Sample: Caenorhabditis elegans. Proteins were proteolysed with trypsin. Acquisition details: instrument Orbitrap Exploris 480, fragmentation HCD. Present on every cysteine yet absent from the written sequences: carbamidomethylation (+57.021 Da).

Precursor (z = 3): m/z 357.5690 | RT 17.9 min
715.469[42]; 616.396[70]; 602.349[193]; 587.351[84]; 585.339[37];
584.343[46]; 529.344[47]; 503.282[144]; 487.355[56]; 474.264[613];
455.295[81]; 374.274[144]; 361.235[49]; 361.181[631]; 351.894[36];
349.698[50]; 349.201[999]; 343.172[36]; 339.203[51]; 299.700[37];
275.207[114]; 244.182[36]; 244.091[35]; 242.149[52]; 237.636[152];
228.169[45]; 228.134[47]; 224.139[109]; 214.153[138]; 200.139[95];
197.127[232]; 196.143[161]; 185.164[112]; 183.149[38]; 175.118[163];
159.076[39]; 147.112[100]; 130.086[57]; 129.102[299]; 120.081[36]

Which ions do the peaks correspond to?
147.11 y1; 275.21 y2; 374.27 y3; 487.36 y4; 244.18 y4 2+; 616.40 y5; 715.47 y6; 455.30 b4; 584.34 b5; 129.10 y1-H2O; 130.09 y1-NH3; 299.70 y5-H2O 2+; 339.20 b3-NH3; 351.89 p-NH3 3+

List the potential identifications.
KNIVEIVKK 99%

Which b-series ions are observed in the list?
b4 and b5.

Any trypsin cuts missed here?
Yes, 2: after K1 and K8.

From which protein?
AP-3 complex subunit delta (apd-3, O16637), residues 370 to 378.

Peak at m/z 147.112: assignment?
At m/z 147.112: y1, corresponding to the last residue (K), charge 1+.